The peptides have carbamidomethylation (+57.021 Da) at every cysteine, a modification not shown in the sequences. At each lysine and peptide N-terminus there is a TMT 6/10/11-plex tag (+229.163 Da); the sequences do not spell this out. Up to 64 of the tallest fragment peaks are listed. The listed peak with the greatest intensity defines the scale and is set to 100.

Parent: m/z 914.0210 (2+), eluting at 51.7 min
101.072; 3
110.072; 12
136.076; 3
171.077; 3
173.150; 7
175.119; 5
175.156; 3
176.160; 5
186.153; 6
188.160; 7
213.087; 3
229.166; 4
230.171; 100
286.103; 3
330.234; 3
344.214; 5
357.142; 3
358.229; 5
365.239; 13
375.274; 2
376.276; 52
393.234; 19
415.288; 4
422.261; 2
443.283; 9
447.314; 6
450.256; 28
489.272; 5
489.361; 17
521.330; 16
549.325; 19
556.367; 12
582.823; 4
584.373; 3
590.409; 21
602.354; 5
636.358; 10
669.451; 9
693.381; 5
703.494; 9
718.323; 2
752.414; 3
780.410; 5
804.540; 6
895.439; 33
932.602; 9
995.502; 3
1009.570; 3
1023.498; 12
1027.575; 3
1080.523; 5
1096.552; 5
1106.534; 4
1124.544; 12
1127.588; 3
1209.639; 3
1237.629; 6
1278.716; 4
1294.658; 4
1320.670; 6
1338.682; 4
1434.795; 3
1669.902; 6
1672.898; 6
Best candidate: YGVSGSDQTLTIK [0.99]
Formula: C75[13C]8H137N17[15N]2O26; Monoisotopic mass: 1826.0191 Da; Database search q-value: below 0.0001; Source protein: Titin (Ttn, A2ASS6); Neutral mass: 1826.027 Da
Fragment annotation: Imm-Q = 101.072, Imm-Y = 136.076, whole tag = 230.171, a1 = 365.239, y1 = 376.276, b1 = 393.234, a2 = 422.261, b2 = 450.256, y2 = 489.361, a3 = 521.330, b3 = 549.325, y3 = 590.409, b4 = 636.358, b5 = 693.381, y4 = 703.494, a6 = 752.414, b6 = 780.410, y5 = 804.540, b7 = 895.439, y6 = 932.602, a8 = 995.502, b8 = 1023.498, a9 = 1096.552, b9-H2O = 1106.534, b9 = 1124.544, a10 = 1209.639, b10 = 1237.629, y10 = 1278.716, b11-H2O = 1320.670, b11 = 1338.682, y12 = 1434.795

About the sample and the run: Species of origin: Mus musculus. Sample conditions: material: skeletal muscle. Proteolysis: trypsin. Recorded on Q Exactive HF.